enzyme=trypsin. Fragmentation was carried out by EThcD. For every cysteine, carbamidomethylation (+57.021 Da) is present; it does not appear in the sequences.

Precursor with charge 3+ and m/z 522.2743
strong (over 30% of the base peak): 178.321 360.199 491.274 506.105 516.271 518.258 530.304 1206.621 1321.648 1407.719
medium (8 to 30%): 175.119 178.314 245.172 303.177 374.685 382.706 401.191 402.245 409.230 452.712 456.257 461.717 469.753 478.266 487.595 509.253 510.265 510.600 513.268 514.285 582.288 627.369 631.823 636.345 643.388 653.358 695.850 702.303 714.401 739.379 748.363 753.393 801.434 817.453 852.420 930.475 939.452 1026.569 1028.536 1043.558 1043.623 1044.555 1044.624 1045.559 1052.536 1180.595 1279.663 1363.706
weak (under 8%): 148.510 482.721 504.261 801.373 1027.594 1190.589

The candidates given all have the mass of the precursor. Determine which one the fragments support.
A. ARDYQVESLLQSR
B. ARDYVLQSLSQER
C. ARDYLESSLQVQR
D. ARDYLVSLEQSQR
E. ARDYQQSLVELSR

Option C. Matched b, y, c and z ions: 9 for A, 9 for B, 32 for C, 15 for D and 10 for E.

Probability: 99%
Assignments: y1 = 175.12; y2 = 303.18; y3 = 402.25; y4 = 530.30; y5 = 643.39; y7 = 817.45; y7++ = 409.23; z4 = 514.29; z5 = 627.37; z6 = 714.40; z7 = 801.43; z8 = 930.48; z9 = 1043.56; z10 = 1206.62; z11 = 1321.65; z12++ = 739.38; b6 = 748.36; b6++ = 374.69; b8++ = 461.72; b9++ = 518.26; b10++ = 582.29; b11++ = 631.82; b12++ = 695.85; c2 = 245.17; c3 = 360.20; c5 = 636.35; c7 = 852.42; c8 = 939.45; c9 = 1052.54; c10 = 1180.60; c11 = 1279.66; c12 = 1407.72; b8-H2O++ = 452.71; b9-H2O++ = 509.25; p-H2O+++ = 516.27; z9 13C = 1044.56; z9 13C2 = 1045.56